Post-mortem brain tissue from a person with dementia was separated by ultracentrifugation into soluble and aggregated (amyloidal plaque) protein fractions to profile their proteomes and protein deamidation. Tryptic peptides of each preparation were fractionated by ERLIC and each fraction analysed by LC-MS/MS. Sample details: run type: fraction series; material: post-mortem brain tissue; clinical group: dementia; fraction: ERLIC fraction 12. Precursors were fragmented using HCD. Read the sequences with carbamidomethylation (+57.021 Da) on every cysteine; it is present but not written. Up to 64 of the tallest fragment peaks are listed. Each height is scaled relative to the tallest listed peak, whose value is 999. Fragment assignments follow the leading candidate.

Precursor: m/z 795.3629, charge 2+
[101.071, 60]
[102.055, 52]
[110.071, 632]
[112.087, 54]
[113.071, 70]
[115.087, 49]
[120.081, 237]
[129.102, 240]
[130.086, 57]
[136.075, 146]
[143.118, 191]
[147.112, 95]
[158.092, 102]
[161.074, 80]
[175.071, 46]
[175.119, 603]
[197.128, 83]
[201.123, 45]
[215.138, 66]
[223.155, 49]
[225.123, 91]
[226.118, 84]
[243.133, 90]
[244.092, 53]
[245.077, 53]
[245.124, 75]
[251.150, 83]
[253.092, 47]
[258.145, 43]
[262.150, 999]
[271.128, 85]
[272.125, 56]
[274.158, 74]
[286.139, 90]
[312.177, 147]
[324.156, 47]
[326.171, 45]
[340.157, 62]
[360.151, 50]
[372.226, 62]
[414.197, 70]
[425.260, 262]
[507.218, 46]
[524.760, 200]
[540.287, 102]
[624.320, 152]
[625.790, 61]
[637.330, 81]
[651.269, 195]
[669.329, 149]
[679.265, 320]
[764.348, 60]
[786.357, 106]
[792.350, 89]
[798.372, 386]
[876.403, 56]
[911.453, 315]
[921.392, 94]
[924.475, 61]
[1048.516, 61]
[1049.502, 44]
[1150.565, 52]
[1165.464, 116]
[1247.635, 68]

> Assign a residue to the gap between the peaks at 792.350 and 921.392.
Peak-to-peak difference 129.042; matches glutamate (E), residue mass 129.043.

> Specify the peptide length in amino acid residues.
It has 13 residues.

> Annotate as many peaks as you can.
175.119: y1, 312.177: y2, 425.260: y3, 540.287: y4, 669.329: y5, 798.372: y6, 911.453: y7, 1048.516: y8, 524.760: y8^2, 625.790: y10^2, 225.123: b2, 679.265: b6, 792.350: b7, 921.392: b8, 1165.464: b10, 158.092: y1-NH3, 197.128: a2, 651.269: a6, 786.357: precursor-H2O^2, 215.138: int(LE-CO), 223.155: int(HL-CO), 243.133: int(LE), 245.077: int(ED), 251.150: int(HL), 253.092: int(DH), 101.071: Imm-Q, 102.055: Imm-E, 110.071: Imm-H, 112.087: Imm-R-NH3

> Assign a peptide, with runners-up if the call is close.
[Gln->pyro-Glu]-QLDSDHLEEDIHR [0.99]

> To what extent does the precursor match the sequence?
The m/z calculates to 795.3632, so the error is -0.3 ppm.

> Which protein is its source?
Neurofilament medium polypeptide (NEFM, P07197), residues 172 to 184.

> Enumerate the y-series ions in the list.
y1, y2, y3, y4, y5, y6, y7, y8 and y10.